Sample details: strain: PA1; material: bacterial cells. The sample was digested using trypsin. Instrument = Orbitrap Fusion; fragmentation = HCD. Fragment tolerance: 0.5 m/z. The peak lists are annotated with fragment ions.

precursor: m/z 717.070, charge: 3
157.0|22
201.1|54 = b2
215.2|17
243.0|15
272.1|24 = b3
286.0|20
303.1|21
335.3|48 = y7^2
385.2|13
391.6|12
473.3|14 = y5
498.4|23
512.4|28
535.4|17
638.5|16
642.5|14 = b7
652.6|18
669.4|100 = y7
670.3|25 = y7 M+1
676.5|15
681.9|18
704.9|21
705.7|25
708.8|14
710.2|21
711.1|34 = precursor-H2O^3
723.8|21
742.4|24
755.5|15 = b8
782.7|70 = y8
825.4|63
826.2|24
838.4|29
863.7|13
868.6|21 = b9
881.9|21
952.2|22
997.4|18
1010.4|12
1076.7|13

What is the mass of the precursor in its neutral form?
Subtract 1.00728 from the m/z and multiply the result by 3: 2148.188 Da.

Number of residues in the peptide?
It contains 22 residues.

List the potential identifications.
AEAVAEALLAEAEVLPVGLGAR, 99%

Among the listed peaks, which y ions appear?
y5, y7 and y8.

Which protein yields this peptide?
aminomethyltransferase (gcvT, A0A2N9AXB7), residues 223 to 244.